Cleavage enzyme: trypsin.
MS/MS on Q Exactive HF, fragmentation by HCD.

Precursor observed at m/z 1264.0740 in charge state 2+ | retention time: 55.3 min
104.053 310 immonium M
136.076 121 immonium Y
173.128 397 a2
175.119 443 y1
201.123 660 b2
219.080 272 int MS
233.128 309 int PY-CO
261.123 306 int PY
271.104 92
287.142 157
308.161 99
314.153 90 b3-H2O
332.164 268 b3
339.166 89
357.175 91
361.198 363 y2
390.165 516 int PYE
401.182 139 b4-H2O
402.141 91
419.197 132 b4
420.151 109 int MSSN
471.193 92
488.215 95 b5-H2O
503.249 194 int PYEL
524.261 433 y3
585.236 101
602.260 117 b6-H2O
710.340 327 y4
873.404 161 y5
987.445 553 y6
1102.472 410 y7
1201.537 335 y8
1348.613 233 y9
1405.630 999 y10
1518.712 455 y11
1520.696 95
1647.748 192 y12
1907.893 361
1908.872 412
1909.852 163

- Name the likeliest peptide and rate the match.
  SLMSSNPYELGFVDNYWYWR
How sure: 99%

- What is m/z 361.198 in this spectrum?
  At m/z 361.198 the ion is y2, which denotes the last 2 residues (WR), charge 1+.